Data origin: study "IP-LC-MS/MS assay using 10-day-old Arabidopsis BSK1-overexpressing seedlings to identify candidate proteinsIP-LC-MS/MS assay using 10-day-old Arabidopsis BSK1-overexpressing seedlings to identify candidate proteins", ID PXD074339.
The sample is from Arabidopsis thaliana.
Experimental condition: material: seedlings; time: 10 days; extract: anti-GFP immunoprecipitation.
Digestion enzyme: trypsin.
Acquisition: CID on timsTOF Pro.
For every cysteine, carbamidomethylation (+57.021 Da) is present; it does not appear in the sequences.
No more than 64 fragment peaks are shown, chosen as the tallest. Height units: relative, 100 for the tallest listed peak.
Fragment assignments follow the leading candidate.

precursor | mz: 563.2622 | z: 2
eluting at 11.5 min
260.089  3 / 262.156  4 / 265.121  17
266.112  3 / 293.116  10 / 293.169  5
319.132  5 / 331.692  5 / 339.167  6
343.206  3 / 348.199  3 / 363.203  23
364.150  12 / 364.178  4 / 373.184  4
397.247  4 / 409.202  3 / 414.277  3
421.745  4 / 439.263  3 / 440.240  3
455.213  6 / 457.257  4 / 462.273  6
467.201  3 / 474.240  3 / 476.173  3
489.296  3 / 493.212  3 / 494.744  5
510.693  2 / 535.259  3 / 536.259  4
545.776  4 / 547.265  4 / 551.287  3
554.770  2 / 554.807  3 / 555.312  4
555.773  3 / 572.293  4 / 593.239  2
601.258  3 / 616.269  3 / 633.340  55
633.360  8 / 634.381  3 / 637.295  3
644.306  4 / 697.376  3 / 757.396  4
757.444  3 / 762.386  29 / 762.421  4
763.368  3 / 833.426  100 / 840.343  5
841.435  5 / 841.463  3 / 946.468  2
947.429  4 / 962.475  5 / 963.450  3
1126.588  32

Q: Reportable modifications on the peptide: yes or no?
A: Modifications to report: none.

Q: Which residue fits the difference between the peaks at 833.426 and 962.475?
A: Measured gap 129.049 versus residue mass 129.043: a match to glutamate (E).

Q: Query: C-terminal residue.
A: Arginine [R].

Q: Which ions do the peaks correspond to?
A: 262.156 y2, 265.121 a2, 293.116 b2, 363.203 y3, 364.150 b3, 373.184 y7-NH3++, 462.273 y4, 633.340 y6, 762.386 y7, 833.426 y8, 962.475 y9

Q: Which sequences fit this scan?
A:
- YEAEGNVTSR [99%]

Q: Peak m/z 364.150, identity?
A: m/z 364.150, ion b3, the first 3 residues (YEA), charge 1+.

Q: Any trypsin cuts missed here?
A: It has none.

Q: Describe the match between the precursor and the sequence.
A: Theory gives m/z 563.2622; the error is then 0.0 ppm.